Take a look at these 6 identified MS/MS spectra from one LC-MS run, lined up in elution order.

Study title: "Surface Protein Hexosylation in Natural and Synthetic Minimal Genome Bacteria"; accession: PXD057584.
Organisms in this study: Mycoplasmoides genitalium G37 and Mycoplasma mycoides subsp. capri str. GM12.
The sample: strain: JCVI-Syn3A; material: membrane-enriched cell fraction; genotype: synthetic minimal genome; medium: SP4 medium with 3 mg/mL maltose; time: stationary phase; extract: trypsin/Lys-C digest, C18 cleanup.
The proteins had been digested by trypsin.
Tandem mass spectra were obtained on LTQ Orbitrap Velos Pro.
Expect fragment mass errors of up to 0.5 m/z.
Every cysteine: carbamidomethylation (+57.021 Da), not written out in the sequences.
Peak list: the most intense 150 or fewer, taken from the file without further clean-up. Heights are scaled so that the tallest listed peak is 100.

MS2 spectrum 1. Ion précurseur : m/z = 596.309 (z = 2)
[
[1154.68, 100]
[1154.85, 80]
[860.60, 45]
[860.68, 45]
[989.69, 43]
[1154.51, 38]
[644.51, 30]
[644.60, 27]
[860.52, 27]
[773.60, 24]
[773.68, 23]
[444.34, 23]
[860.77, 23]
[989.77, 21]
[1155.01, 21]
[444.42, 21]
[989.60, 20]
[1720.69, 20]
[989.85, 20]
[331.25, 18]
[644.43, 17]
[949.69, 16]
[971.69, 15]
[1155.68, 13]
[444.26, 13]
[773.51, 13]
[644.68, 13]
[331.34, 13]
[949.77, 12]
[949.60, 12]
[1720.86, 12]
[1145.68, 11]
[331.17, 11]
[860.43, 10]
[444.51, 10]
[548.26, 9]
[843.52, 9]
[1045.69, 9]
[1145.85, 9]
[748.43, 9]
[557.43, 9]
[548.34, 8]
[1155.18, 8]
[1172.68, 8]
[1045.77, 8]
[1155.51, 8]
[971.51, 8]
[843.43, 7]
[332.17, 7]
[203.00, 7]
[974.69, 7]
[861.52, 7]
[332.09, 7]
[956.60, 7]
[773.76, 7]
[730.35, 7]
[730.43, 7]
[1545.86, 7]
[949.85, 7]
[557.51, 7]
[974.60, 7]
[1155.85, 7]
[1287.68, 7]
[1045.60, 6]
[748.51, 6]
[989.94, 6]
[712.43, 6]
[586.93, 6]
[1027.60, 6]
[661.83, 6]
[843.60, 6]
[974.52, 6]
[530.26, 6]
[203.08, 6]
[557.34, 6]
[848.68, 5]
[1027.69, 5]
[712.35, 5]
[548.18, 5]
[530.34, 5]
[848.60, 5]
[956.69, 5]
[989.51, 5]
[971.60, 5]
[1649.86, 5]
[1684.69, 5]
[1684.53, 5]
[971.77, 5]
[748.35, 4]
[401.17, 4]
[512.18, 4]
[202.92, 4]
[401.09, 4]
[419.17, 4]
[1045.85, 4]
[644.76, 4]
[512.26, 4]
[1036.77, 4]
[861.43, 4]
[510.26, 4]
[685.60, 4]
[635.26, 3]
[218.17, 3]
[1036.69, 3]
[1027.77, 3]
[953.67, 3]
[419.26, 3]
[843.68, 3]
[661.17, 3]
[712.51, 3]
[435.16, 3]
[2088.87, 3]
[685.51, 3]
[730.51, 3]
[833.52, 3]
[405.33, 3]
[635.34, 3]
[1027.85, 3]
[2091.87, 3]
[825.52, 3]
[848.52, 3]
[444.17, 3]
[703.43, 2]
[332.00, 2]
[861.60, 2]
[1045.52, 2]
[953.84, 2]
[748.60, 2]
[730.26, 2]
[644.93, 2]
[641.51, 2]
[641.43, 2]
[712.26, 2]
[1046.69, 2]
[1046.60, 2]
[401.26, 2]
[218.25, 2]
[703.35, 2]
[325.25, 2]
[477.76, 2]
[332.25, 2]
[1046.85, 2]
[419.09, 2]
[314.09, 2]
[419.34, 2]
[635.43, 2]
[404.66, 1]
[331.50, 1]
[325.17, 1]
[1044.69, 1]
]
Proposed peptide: SDESESIILAK
Estimated confidence: good, 90%
Explained intensity: 22%; Order taken from the database: S1-D2
Matched peaks: {"203.08": "b2", "218.17": "y2", "331.25": "y3", "332.25": "b3", "401.17": "b4-H2O", "419.17": "b4", "444.34": "y4", "530.26": "b5-H2O", "548.26": "b5", "557.43": "y5", "635.26": "b6", "644.51": "y6", "730.35": "b7-H2O", "748.43": "b7", "773.60": "y7", "833.52": "a8", "843.52": "b8-H2O or y8-NH3", "860.60": "y8", "956.60": "b9-H2O", "971.69": "y9-H2O", "974.69": "b9", "989.69": "y9", "1027.60": "b10-H2O", "1045.69": "b10"}

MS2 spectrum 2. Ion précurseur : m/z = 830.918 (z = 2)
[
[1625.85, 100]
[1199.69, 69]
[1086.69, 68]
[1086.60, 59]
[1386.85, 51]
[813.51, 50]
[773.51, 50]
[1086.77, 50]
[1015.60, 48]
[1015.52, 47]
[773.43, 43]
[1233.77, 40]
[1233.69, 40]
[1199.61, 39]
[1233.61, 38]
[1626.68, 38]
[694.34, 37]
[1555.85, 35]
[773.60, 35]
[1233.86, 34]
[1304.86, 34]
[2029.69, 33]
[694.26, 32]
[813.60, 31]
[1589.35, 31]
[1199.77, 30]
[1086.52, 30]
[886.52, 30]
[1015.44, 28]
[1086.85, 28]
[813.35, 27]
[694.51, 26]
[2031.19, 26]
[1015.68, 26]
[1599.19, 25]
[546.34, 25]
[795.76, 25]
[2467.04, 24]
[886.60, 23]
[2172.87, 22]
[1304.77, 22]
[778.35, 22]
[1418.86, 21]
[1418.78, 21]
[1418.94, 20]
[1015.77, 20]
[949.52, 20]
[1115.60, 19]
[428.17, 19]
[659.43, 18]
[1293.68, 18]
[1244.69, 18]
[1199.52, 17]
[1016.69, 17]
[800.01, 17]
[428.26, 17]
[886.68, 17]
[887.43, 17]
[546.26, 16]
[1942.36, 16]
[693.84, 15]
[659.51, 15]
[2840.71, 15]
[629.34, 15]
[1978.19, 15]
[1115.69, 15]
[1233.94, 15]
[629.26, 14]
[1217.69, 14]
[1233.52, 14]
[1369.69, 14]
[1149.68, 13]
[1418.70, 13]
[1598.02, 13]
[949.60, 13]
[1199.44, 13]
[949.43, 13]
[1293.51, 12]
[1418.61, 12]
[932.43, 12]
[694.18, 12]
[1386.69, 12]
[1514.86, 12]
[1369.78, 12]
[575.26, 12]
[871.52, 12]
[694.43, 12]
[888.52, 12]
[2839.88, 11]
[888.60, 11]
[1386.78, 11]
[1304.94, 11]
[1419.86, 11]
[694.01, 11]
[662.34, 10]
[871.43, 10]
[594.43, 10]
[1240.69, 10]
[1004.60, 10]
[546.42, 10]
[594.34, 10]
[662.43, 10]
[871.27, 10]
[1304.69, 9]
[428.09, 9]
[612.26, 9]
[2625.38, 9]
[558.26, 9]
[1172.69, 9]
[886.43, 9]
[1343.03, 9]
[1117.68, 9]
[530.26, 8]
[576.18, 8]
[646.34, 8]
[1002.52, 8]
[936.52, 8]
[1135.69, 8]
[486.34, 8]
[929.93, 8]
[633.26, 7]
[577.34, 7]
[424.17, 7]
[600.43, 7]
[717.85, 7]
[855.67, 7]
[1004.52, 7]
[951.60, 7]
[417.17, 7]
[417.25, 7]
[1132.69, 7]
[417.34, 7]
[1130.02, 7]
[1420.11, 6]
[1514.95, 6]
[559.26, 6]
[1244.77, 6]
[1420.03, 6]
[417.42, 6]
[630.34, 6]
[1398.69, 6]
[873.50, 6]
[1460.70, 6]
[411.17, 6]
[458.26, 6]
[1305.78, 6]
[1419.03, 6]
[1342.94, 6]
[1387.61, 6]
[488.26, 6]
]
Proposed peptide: NQNAFAEINLEAAQK
Estimated confidence: good, 90%
Explained intensity: 20%; Order taken from the database: N1-Q2
Matched peaks: {"411.17": "b4-NH3", "417.17": "y4", "428.17": "b4", "546.34": "y5", "558.26": "b5-NH3", "575.26": "b5", "629.34": "b6-NH3", "630.34": "b6-NH3 isotope", "646.34": "b6", "659.43": "y6", "773.51": "y7", "871.52": "b8-NH3", "886.52": "y8", "1002.52": "b9", "1015.60": "y9", "1086.69": "y10", "1115.60": "b10", "1233.77": "y11", "1244.69": "b11", "1304.86": "y12", "1369.69": "b13-NH3", "1386.85": "b13", "1418.86": "y13", "1514.86": "b14"}

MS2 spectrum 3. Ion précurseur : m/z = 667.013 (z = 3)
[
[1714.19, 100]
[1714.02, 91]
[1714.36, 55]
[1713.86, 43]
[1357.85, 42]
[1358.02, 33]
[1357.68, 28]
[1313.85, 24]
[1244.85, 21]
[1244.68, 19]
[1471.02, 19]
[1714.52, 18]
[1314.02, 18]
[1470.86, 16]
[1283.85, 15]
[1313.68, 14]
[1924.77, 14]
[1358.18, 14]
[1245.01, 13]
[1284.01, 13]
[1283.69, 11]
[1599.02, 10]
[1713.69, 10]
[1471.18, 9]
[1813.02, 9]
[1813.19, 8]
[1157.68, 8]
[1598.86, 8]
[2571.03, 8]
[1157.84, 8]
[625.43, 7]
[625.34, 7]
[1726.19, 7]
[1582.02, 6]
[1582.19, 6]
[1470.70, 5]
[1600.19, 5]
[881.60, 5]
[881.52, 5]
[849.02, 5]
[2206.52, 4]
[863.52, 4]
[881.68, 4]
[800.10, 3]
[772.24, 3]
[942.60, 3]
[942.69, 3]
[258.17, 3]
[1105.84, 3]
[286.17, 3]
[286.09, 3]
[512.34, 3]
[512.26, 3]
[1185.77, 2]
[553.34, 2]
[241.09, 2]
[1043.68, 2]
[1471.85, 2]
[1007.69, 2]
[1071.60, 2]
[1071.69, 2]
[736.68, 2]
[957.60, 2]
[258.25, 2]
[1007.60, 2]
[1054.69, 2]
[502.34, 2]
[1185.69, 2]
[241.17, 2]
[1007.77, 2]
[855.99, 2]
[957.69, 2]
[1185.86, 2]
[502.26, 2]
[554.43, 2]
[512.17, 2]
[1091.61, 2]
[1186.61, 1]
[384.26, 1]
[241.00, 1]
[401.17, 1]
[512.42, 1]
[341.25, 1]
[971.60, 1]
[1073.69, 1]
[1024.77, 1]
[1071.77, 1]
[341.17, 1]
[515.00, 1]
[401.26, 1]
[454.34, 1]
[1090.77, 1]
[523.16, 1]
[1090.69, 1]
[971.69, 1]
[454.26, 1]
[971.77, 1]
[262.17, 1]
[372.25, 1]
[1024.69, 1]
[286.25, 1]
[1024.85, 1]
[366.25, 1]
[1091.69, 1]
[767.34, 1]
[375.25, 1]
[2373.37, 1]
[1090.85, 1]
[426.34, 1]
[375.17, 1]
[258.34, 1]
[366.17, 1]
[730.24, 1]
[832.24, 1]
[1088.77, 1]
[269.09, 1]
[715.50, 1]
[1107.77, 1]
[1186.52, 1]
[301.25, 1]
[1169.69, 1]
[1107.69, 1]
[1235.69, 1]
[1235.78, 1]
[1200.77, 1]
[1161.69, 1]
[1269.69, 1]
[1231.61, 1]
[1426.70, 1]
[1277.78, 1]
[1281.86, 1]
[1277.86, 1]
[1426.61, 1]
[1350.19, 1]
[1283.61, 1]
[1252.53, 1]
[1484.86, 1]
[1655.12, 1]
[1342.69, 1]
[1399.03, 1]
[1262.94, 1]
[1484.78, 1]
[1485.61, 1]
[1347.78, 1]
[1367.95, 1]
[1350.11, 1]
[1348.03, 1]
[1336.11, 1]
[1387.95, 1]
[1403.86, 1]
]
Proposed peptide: WVDQIISNSPELADQKR
Estimated confidence: good, 90%
Explained intensity: 26%; Order taken from the database: N8-R17
Matched peaks: {"258.17": "a2", "286.17": "b2", "512.34": "b4-NH3", "625.43": "b5-NH3", "800.10": "y14 2+", "1157.68": "y10", "1244.85": "y11", "1357.85": "y12", "1471.02": "y13", "1582.02": "y14-NH3", "1599.02": "y14", "1600.19": "y14 isotope", "1714.19": "y15", "1813.02": "y16"}

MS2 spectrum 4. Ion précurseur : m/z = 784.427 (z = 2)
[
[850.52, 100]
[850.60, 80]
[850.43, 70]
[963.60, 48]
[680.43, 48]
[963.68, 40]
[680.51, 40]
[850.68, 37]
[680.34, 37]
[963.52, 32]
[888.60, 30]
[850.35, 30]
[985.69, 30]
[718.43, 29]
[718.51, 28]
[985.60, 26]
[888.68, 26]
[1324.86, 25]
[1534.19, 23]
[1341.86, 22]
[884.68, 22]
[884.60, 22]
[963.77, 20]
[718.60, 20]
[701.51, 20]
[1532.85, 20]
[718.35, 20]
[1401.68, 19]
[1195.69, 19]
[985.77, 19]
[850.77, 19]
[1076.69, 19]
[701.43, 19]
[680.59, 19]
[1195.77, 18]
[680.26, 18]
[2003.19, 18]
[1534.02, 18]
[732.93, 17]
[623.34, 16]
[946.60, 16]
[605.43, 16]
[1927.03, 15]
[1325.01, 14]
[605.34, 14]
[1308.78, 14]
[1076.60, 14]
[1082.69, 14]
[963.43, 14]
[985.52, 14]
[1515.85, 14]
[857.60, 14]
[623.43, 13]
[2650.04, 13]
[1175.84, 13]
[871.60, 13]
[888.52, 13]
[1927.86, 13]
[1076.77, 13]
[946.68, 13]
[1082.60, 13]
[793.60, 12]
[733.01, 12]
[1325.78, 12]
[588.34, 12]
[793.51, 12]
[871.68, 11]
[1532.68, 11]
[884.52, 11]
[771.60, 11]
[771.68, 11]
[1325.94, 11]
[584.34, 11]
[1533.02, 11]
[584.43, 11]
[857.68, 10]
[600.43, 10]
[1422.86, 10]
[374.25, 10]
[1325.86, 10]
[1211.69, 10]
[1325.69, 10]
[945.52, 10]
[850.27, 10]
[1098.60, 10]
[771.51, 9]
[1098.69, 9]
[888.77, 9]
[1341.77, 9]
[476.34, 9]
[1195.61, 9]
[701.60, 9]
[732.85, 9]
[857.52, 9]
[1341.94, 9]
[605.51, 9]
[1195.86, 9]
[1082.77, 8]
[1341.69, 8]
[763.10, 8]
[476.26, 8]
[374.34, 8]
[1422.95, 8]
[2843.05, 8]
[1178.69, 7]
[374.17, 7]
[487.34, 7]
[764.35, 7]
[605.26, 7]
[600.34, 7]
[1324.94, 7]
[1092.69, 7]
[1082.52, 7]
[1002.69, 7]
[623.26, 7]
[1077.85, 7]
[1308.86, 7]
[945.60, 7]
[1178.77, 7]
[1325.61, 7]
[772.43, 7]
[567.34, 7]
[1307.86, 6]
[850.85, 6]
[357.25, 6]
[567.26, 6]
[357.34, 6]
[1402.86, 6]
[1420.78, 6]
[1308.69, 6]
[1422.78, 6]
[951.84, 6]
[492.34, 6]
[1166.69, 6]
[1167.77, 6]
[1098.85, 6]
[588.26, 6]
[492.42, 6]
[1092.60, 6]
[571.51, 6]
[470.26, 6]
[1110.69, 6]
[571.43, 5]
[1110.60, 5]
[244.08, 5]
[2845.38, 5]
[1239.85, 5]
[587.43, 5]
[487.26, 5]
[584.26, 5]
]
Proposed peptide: LTNYLIGLGFNNTK
Estimated confidence: good, 90%
Explained intensity: 20%; Order taken from the database: L1-N3, N11-K14
Matched peaks: {"476.34": "y4", "492.34": "b4", "587.43": "b5-H2O", "588.34": "b5-NH3", "605.43": "b5", "623.34": "y5", "680.43": "y6", "701.51": "b6-NH3", "718.43": "b6", "793.60": "y7", "850.52": "y8", "871.60": "b8-NH3", "888.60": "b8", "945.52": "b9 or y9-H2O", "946.60": "y9-NH3", "963.60": "y9", "1076.69": "y10", "1092.69": "b10", "1178.69": "a11", "1239.85": "y11"}

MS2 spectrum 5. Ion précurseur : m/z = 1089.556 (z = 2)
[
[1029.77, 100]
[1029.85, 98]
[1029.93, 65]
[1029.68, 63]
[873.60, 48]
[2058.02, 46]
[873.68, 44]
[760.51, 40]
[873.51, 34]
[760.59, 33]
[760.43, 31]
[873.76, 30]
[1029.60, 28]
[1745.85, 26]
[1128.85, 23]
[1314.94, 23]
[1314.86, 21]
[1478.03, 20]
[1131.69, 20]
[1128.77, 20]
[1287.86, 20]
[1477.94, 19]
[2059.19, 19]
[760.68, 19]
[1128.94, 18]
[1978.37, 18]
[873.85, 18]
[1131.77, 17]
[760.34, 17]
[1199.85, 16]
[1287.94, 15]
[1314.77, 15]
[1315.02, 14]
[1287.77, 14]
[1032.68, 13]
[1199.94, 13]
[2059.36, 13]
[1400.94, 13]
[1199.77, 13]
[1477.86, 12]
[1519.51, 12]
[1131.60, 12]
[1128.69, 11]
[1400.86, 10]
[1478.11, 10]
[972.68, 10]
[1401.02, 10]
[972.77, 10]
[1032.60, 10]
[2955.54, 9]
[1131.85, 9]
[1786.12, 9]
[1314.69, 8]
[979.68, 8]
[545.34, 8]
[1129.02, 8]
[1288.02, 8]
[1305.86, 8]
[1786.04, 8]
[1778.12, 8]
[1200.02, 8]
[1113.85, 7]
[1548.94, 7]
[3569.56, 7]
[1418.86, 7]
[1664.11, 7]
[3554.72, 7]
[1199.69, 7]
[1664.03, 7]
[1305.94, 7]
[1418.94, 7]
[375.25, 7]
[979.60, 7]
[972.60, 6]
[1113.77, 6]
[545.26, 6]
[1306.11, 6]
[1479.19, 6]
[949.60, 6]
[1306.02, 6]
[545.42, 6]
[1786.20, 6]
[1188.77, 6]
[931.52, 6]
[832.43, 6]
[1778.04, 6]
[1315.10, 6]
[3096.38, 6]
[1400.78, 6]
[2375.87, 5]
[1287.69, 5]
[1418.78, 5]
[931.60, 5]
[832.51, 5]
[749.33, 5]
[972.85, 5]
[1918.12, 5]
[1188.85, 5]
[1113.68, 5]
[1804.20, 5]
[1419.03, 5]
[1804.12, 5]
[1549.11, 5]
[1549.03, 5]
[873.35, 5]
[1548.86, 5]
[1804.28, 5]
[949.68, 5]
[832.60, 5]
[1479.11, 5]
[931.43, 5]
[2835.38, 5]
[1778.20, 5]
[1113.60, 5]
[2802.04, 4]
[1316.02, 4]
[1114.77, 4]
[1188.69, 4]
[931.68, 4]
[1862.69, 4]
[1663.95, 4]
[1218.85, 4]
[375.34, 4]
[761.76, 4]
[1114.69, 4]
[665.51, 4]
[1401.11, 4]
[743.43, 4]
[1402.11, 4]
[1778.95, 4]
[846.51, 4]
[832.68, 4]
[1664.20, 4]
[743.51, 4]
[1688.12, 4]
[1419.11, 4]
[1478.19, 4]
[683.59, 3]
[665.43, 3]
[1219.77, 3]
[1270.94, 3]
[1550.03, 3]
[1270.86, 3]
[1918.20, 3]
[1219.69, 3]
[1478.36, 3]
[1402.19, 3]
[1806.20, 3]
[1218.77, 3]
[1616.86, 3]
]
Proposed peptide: TVSLNDAYDAVGVISQAVNNK
Estimated confidence: firm, 99%
Explained intensity: 28%; Order taken from the database: T1-V2, S3-L4, S15-Q16, A17-V18, N20-K21
Matched peaks: {"375.25": "y3", "545.34": "y5", "683.59": "b7-H2O", "743.43": "y7-NH3", "760.51": "y7", "832.51": "y16 2+", "846.51": "b8-H2O", "873.60": "y8", "972.68": "y9", "979.68": "b9", "1029.77": "y10", "1032.68": "b10-H2O", "1128.85": "y11", "1131.69": "b11-H2O", "1188.77": "b12-H2O", "1199.85": "y12", "1287.86": "b13-H2O", "1305.86": "b13", "1314.94": "y13", "1400.94": "b14-H2O", "1418.86": "b14", "1478.03": "y14", "1548.94": "y15", "1616.86": "b16-NH3", "1664.11": "y16", "1688.12": "b17-NH3", "1778.12": "y17", "1786.12": "b18-H2O", "1804.20": "b18", "1918.12": "b19", "1978.37": "y19", "2059.36": "y20-H2O"}

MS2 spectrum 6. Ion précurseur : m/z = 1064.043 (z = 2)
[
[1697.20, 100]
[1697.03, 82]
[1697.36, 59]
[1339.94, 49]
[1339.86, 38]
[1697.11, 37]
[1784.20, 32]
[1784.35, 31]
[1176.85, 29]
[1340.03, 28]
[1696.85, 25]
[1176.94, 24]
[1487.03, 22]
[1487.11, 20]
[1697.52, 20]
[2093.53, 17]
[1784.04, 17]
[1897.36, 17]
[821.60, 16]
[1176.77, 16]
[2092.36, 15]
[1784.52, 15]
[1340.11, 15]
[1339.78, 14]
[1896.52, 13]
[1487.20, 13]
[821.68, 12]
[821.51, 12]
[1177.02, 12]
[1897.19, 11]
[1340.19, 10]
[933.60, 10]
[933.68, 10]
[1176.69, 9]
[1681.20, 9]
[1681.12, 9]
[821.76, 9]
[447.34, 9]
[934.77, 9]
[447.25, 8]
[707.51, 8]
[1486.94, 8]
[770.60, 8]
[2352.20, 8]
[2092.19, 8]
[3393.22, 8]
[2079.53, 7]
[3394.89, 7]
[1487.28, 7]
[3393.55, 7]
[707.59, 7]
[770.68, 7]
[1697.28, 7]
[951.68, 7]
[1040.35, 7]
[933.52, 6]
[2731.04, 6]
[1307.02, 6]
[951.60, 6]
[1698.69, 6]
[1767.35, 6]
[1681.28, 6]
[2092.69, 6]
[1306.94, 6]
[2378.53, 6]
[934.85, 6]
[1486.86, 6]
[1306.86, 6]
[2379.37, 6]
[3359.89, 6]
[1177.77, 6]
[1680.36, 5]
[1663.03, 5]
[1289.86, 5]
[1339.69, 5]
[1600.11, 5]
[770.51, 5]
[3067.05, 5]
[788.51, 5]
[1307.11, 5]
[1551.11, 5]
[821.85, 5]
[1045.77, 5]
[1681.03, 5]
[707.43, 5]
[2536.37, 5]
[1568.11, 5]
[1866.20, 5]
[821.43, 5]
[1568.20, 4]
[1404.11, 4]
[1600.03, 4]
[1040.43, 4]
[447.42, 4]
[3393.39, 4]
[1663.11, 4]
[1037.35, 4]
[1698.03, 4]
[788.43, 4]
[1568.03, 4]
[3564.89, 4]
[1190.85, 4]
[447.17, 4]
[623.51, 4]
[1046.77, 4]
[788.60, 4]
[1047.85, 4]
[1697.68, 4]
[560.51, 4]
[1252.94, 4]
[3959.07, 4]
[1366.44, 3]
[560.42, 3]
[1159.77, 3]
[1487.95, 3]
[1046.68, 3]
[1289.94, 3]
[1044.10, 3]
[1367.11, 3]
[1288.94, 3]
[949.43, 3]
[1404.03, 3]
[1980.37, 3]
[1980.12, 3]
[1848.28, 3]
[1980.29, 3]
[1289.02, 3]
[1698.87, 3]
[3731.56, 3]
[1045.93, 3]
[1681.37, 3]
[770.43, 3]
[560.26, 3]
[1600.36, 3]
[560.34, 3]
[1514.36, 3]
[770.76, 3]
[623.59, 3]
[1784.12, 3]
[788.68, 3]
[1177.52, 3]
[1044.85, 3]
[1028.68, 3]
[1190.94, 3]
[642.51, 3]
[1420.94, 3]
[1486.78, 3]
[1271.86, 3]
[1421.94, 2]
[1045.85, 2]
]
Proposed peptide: TELSPLFYNQLNFINADK
Estimated confidence: good, 90%
Explained intensity: 28%; Order taken from the database: T1-E2, N9-L11, N15-A16, D17-K18
Matched peaks: {"447.34": "y4", "560.51": "y5", "623.51": "b6-H2O", "707.51": "y6", "770.60": "b7-H2O", "788.51": "b7", "821.60": "y7", "933.60": "b8-H2O", "949.43": "y16 2+", "951.68": "b8", "1044.85": "y9-H2O", "1045.77": "y9-NH3", "1159.77": "y10-NH3", "1176.85": "y10", "1288.94": "b11-H2O", "1289.86": "b11-NH3", "1307.02": "b11", "1339.94": "y11", "1404.11": "b12-NH3", "1420.94": "b12", "1421.94": "b12 isotope", "1487.03": "y12", "1551.11": "b13-NH3", "1568.11": "b13", "1600.11": "y13", "1663.03": "b14-H2O", "1681.20": "b14", "1697.20": "y14", "1784.20": "y15", "1848.28": "b16-H2O", "1866.20": "b16", "1897.19": "y16"}